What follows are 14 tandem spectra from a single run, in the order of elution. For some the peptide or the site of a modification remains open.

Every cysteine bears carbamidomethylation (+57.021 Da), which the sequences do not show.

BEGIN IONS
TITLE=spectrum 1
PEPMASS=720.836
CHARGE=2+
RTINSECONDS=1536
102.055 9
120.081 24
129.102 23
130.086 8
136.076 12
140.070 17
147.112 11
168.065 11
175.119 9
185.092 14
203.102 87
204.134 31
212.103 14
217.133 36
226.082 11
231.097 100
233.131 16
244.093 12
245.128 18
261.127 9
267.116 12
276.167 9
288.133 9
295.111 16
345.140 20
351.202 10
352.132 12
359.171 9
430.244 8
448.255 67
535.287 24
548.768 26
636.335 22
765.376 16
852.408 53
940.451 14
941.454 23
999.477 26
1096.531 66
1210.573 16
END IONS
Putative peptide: unidentified
Measured neutral mass: 1439.657 Da

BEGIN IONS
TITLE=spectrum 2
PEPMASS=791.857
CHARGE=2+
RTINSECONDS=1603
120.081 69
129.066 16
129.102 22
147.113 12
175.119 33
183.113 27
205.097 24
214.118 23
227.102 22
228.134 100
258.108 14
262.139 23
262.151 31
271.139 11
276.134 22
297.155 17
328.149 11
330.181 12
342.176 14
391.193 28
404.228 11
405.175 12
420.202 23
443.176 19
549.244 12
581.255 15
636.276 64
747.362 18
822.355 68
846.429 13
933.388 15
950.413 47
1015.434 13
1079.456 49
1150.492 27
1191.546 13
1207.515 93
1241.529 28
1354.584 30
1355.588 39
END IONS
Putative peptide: AGVFGAEQWSENMR picked at isotope +1
Reliability: very strong
Runners-up: none
Mods: none
Elemental formula: C68H100N20O22S
Matched intensity: 66%
Bond coverage: 11 of 13
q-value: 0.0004
Source protein: Phenylacetate-coenzyme A ligase (Cthe_0615, A3DD21)
Position in protein: 207-220
Measured neutral mass: 1581.699 Da (M+1 peak)
Ions assigned: 120.081 imm F, 129.066 b2, 175.119 y1, 205.097 int FG, 228.134 b3, 258.108 int EQ, 276.134 int FGA, 405.175 int FGAE, 420.202 y3, 549.244 y4, 636.276 y5, 822.355 y6, 933.388 y7-NH3, 950.413 y7, 1079.456 y8, 1150.492 y9, 1207.515 y10, 1354.584 y11, 1355.588 y11 isotope

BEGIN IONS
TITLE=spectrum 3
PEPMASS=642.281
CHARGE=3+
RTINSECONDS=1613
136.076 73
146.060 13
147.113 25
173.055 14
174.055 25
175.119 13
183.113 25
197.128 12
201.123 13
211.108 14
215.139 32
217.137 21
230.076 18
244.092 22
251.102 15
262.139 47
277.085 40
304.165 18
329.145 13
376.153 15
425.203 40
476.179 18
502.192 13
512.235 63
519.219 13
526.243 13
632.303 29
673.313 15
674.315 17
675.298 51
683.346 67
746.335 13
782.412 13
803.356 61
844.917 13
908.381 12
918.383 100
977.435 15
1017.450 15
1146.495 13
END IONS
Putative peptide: IW(+3.99)DNVM(+15.99)EVDGAYSYDK
Reliability: strong
Runners-up: none
Mods: oxidation to kynurenine on W2 and oxidation on M6
Elemental formula: C84H121N19O31S
Matched intensity: 69%
Bond coverage: 12 of 15
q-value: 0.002
Source protein: Extracellular solute-binding protein family 1 (Cthe_1020, A3DE73)
Position in protein: 423-438
Measured neutral mass: 1923.821 Da
Ions assigned: 136.076 imm Y, 147.113 y1, 173.055 int DG, 230.076 int DN, 244.092 int DGA, 251.102 int YS, 262.139 y2, 277.085 int M(+15.99)E, 304.165 b2, 329.145 y5-H2O++, 376.153 int VM(+15.99)E, 425.203 y3, 476.179 int DNVM(+15.99), 512.235 y4, 519.219 int W(+3.99)DNV, 632.303 b5, 675.298 y5, 746.335 y6, 803.356 y7, 908.381 b7, 918.383 y8, 1017.450 y9, 1146.495 y10

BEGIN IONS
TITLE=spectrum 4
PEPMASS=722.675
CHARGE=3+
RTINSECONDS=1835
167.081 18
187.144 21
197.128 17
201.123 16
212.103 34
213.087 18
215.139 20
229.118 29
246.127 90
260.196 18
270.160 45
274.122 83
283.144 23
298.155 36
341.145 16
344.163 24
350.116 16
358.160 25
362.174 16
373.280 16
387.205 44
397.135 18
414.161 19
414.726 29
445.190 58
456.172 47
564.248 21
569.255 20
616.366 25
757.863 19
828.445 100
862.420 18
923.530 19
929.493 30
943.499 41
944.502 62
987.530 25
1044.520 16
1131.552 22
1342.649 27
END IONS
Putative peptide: LTMW(+31.99)IM(+15.99)PNSDTPDQDLLK
Reliability: moderate
Runners-up: LTM(+31.99)WIM(+15.99)PNSDTPDQDLLK - very weak
Source protein: Extracellular solute-binding protein family 1 (Cthe_1020, A3DE73)
Position in protein: 52-69
Measured neutral mass: 2165.003 Da
Ions assigned, taking the likeliest candidate: 187.144 y3++, 197.128 b2-H2O, 215.139 b2, 260.196 y2, 341.145 int PDQ, 373.280 y3, 414.161 int PNSD, 414.726 y7++, 456.172 int PDQD, 564.248 b4, 569.255 int PDQDL, 616.366 y5, 828.445 y7, 929.493 y8, 1044.520 y9, 1131.552 y10, 1342.649 y12

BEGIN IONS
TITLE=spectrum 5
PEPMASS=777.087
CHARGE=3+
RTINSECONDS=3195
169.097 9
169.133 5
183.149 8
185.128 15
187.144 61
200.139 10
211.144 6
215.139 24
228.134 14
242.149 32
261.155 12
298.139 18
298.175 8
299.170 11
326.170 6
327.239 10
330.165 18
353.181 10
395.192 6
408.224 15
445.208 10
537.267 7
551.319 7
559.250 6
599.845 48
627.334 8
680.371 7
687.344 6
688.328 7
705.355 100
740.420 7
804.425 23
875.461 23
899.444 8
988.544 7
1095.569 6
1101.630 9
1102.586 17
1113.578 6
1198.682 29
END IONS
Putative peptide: TIDPLSLTGNTINLAVPAEFNK picked at isotope +1
Reliability: very strong
Runners-up: none
Mods: none
Elemental formula: C104H170N26O34
Matched intensity: 75%
Bond coverage: 13 of 21
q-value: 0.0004
Source protein: Chromosomal replication initiator protein DnaA (dnaA, A3DHZ4)
Position in protein: 31-52
Measured neutral mass: 2328.239 Da (M+1 peak)
Ions assigned: 169.097 int PA, 183.149 int PL-CO, 185.128 int LA, 187.144 a2, 200.139 int IN-CO, 211.144 int PL, 215.139 b2, 228.134 int IN, 261.155 y2, 298.139 int PAE, 298.175 int PLS, 299.170 int NLA, 326.170 int IDP, 330.165 b3, 353.181 y6++, 408.224 y3, 445.208 int PAEF, 537.267 y4, 559.250 int PAEFN, 627.334 b6, 687.344 y6-H2O, 688.328 y6-NH3, 705.355 y6, 740.420 b7, 804.425 y7, 875.461 y8, 988.544 y9, 1095.569 b11-H2O, 1102.586 y10, 1113.578 b11

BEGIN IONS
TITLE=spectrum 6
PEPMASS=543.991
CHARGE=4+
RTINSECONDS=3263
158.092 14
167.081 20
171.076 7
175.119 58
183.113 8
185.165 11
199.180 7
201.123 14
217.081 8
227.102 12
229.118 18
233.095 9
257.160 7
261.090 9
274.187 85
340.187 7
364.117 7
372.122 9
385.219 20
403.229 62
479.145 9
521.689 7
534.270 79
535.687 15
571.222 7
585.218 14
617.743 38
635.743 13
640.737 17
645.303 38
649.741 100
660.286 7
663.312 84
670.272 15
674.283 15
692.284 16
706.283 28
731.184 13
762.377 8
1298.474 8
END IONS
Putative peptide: TDM(+15.99)VDDPELVELVEMEVR and a calcium ion in place of two protons (+37.947 Da), position not fixed by the fragments
Reliability: strong
Runners-up: none
Source protein: Elongation factor Tu (tuf, B5Y989)
Position in protein: 138-155
Measured neutral mass: 2171.935 Da
Ions assigned: 158.092 y1-NH3, 175.119 y1, 201.123 int VE-CO, 217.081 b2, 227.102 int PE, 229.118 int VE, 233.095 int EM-CO, 257.160 y2-NH3, 261.090 int EM, 274.187 y2, 340.187 int PEL, 364.117 b3, 385.219 y3-H2O, 403.229 y3, 534.270 y4, 645.303 y5-H2O, 663.312 y5, 731.184 b6, 762.377 y6, 1298.474 b11

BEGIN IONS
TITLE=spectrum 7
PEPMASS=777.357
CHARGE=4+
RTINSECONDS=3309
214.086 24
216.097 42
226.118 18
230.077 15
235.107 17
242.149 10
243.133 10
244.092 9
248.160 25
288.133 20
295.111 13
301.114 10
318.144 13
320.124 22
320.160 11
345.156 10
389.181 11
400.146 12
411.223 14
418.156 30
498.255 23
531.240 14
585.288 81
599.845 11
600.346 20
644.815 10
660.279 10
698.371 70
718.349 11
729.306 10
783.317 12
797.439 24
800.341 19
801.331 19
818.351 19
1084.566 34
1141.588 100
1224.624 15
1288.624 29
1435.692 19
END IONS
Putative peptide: NTSDIESAFGDGAYATAFM(+15.99)GPW(+3.99)VISSYTK
Reliability: strong
Runners-up: none
Mods: oxidation on M19 and oxidation to kynurenine on W22
Elemental formula: C138H200N32O48S
Matched intensity: 87%
Bond coverage: 15 of 28
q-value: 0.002
Source protein: Extracellular solute-binding protein family 1 (Cthe_1020, A3DE73)
Position in protein: 275-303
Measured neutral mass: 3105.399 Da
Ions assigned: 216.097 b2, 230.077 int GDG, 235.107 int AY, 243.133 int IE, 244.092 int DGA, 248.160 y2, 288.133 int PW(+3.99), 295.111 int FM(+15.99), 301.114 int GDGA, 320.124 int FGD, 320.160 int TAF, 345.156 int GPW(+3.99), 400.146 b4-H2O, 411.223 y3, 418.156 b4, 498.255 y4, 531.240 b5, 585.288 y5, 644.815 y11++, 660.279 b6, 698.371 y6, 718.349 y12++, 729.306 b7-H2O, 797.439 y7, 800.341 b8-H2O, 801.331 b8-NH3, 818.351 b8, 1084.566 y9, 1141.588 y10, 1224.624 y11-CH4SO, 1288.624 y11, 1435.692 y12

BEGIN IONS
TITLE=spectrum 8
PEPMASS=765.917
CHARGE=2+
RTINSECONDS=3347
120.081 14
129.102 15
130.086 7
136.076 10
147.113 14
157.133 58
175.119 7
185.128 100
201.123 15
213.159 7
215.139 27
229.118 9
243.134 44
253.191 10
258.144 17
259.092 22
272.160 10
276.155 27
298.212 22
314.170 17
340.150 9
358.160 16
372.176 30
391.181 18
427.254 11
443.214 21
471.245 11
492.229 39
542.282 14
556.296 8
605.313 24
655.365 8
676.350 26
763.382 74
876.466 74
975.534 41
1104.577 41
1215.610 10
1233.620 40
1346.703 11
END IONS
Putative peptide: LAIQ(+0.98)EVISALTDEK
Reliability: very strong
Runners-up: none
Mods: deamidation on Q4
Elemental formula: C67H115N15O25
Matched intensity: 94%
Bond coverage: 12 of 13
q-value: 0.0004
Source protein: Acetate kinase (ackA, O52594)
Position in protein: 62-75
Measured neutral mass: 1529.819 Da
Ions assigned: 129.102 y1-H2O, 130.086 y1-NH3, 147.113 y1, 157.133 a2, 185.128 b2, 201.123 int IS, 213.159 int VI, 215.139 int LT, 229.118 int EV, 243.134 int IQ(+0.98), 258.144 y2-H2O, 259.092 int Q(+0.98)E, 272.160 int ISA, 276.155 y2, 298.212 b3, 314.170 int AIQ(+0.98), 340.150 int Q(+0.98)EV-H2O, 358.160 int Q(+0.98)EV, 372.176 int IQ(+0.98)E, 391.181 y3, 427.254 b4, 443.214 int AIQ(+0.98)E, 471.245 int IQ(+0.98)EV, 492.229 y4, 556.296 b5, 605.313 y5, 655.365 b6, 676.350 y6, 763.382 y7, 876.466 y8, 975.534 y9, 1104.577 y10, 1215.610 y11-H2O, 1233.620 y11, 1346.703 y12

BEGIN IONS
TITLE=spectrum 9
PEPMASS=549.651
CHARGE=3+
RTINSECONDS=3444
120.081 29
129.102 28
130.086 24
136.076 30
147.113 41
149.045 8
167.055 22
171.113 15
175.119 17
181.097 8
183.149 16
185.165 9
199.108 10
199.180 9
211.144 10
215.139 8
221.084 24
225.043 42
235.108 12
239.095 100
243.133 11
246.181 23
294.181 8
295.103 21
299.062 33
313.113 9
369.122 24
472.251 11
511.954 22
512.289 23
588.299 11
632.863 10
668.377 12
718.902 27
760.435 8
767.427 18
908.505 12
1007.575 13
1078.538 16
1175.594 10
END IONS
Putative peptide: LPTASAVVADVIEIVK with a sodium ion in place of a proton (+21.982 Da); the site is not settled
Reliability: strong
Runners-up: none
Source protein: Homoserine dehydrogenase (Cthe_1376, A3DF79)
Position in protein: 299-314
Measured neutral mass: 1645.931 Da
Ions assigned: 129.102 y1-H2O, 130.086 y1-NH3, 147.113 y1, 183.149 a2, 211.144 b2, 246.181 y2, 294.181 b3-H2O, 511.954 y15+++, 512.289 y15+++ isotope, 632.863 y12++, 668.377 y13++, 718.902 y14++, 767.427 y15++, 908.505 y8, 1007.575 y9

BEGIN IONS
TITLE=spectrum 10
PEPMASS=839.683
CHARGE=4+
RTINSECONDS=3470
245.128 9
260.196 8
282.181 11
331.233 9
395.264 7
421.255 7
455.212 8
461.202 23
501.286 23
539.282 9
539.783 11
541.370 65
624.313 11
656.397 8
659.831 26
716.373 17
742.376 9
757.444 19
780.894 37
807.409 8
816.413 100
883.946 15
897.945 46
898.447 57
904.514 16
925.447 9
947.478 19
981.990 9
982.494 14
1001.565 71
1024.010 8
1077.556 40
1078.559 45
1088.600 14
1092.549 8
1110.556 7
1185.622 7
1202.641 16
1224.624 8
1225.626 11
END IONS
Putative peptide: LVAHTGMDALTHAIEAYVSTANSPFTDPLAIK picked at isotope +1
Reliability: very strong
Runners-up: none
Mods: none
Elemental formula: C150H236N38O47S
Matched intensity: 80%
Bond coverage: 18 of 31
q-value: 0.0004
Source protein: Alcohol dehydrogenase, class IV (SAMN05660923_02423, A0A1H3C944)
Position in protein: 184-215
Measured neutral mass: 3354.703 Da (M+1 peak)
Ions assigned: 245.128 int PF, 260.196 y2, 282.181 int PLA, 331.233 y3, 395.264 int PLAI, 421.255 b4, 461.202 int PFTD, 501.286 y9++, 541.370 y5, 624.313 b12++, 656.397 y6, 659.831 b13++, 716.373 b14++, 757.444 y7, 780.894 b15++, 807.409 b16-H2O++, 816.413 b16++, 897.945 b17++, 898.447 b17++ isotope, 904.514 y8, 947.478 b18++, 981.990 b19-H2O++, 982.494 b19-H2O++ isotope, 1001.565 y9, 1088.600 y10, 1092.549 b11-H2O, 1110.556 b11, 1185.622 y11-NH3, 1202.641 y11

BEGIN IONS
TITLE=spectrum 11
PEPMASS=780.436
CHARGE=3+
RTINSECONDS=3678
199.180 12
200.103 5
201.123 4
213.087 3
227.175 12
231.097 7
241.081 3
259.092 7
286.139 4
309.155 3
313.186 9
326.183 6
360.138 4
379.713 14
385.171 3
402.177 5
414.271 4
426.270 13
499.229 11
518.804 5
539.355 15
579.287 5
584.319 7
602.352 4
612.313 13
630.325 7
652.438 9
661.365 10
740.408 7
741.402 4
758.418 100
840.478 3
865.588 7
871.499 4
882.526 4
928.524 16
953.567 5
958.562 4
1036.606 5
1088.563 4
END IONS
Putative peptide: ILAQIITEATEEVGIPPNW(+3.99)IK
Reliability: strong
Runners-up: none
Mods: oxidation to kynurenine on W19
Elemental formula: C107H175N25O33
Matched intensity: 80%
Bond coverage: 10 of 20
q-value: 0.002
Source protein: Gamma-glutamyl phosphate reductase (proA, A3DC22)
Position in protein: 155-175
Measured neutral mass: 2338.286 Da
Ions assigned: 199.180 a2, 200.103 int AQ, 213.087 int TE-H2O, 227.175 b2, 231.097 int TE, 241.081 int EE-H2O, 259.092 int EE, 286.139 int EVG, 309.155 int PPN, 313.186 int LAQ, 360.138 int TEE, 379.713 y6++, 402.177 int PNW(+3.99), 426.270 b4, 499.229 int PPNW(+3.99), 539.355 b5, 612.313 int PPNW(+3.99)I, 652.438 b6, 661.365 y5, 758.418 y6, 871.499 y7, 882.526 b8, 928.524 y8, 953.567 b9, 1036.606 b10-H2O

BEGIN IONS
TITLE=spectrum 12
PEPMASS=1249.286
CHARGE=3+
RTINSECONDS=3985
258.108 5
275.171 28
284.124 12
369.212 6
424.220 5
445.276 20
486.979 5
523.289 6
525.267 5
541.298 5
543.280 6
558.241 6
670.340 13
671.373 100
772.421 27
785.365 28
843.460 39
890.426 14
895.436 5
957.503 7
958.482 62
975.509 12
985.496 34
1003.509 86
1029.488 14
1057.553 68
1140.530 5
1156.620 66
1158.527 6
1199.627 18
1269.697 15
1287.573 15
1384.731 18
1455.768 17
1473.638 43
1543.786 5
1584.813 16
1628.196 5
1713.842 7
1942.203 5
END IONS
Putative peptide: EKLFDEAGIPVSGTVEDMLEEADIVVDATPEGIGAK picked at isotope +1
Reliability: strong
Runners-up: none
Mods: none
Elemental formula: C163H262N38O60S
Matched intensity: 79%
Bond coverage: 17 of 35
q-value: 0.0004
Source protein: Glyceraldehyde-3-phosphate dehydrogenase (gap, A0A7J4MUU4)
Position in protein: 58-93
Measured neutral mass: 3744.836 Da (M+1 peak)
Ions assigned: 258.108 int EAG, 275.171 y3, 284.124 int PEG, 445.276 y5, 525.267 int PEGIGA, 541.298 int PVSGTV, 671.373 y7, 772.421 y8, 843.460 y9, 890.426 b8, 958.482 y10, 975.509 a9, 985.496 b9-H2O, 1003.509 b9, 1057.553 y11, 1156.620 y12, 1199.627 b11, 1269.697 y13, 1384.731 y14, 1455.768 y15, 1543.786 b15, 1584.813 y16, 1713.842 y17

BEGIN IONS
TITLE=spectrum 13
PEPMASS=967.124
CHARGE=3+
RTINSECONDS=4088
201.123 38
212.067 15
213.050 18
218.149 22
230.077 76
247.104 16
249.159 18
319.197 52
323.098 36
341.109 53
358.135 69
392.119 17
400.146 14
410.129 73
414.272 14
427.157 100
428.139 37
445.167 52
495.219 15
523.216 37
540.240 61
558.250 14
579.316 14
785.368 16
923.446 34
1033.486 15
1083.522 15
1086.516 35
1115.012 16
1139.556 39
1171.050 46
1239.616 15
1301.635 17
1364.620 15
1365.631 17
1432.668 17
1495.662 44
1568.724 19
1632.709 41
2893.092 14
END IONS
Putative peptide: DNQSIIYATFLHMFMYNTEM(+15.99)LTAK picked at isotope +1
Reliability: very strong
Runners-up: none
Mods: oxidation on M20
Elemental formula: C130H196N30O39S3
Matched intensity: 70%
Bond coverage: 12 of 23
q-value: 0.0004
Source protein: DUF1911 domain-containing protein (Cthe_1196, A3DEP9)
Position in protein: 46-69
Measured neutral mass: 2898.350 Da (M+1 peak)
Ions assigned: 201.123 y2-NH3, 212.067 b2-H2O, 213.050 b2-NH3, 218.149 y2, 230.077 b2, 319.197 y3, 341.109 b3-NH3, 358.135 b3, 414.272 y4-H2O, 427.157 b4-H2O, 428.139 b4-NH3, 445.167 b4, 540.240 b5-H2O, 558.250 b5, 579.316 y5, 923.446 y8, 1086.516 y9, 1171.050 y19++, 1364.620 y11, 1365.631 y11 isotope, 1495.662 y12, 1568.724 y13-CH4SO, 1632.709 y13

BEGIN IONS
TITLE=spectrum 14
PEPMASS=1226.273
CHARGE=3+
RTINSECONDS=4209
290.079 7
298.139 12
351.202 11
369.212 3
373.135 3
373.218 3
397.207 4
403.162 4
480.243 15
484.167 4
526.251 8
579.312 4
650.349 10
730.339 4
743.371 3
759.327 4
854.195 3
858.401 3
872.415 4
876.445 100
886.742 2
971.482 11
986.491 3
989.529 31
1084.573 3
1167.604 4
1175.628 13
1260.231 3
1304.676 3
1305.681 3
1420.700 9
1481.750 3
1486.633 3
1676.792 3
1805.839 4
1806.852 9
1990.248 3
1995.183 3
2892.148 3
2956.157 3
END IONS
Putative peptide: LVSQWEDLITLCELGIEEQDESVIPEAVEGFK picked at isotope +1
Reliability: strong
Runners-up: none
Mods: only the fixed ones
Elemental formula: C163H255N37O57S
Matched intensity: 82%
Bond coverage: 14 of 31
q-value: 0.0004
Source protein: Peptide chain release factor 2 (prfB, A3DCC4)
Position in protein: 55-86
Measured neutral mass: 3675.797 Da (M+1 peak)
Ions assigned: 290.079 int CE, 298.139 int PEA, 351.202 y3, 373.135 int EQD, 397.207 int PEAV, 403.162 int LCE, 480.243 y4, 526.251 int PEAVE, 579.312 y5, 650.349 y6, 743.371 b6, 858.401 b7, 876.445 y8, 971.482 b8, 989.529 y9, 1084.573 b9, 1167.604 b10-H2O, 1175.628 y11, 1304.676 y12, 1305.681 y12 isotope, 1676.792 y15, 1805.839 y16, 1806.852 y16 isotope

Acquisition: The sample: organism: SEM1b microbial consortium (Ruminiclostridium thermocellum, Coprothermobacter proteolyticus, Methanothermobacter thermautotrophicus and others); material: cells from culture; medium: spruce cellulose medium; time: 13 h. Enzyme used for proteolysis: trypsin. Fragment spectra were generated by HCD and measured on Q Exactive.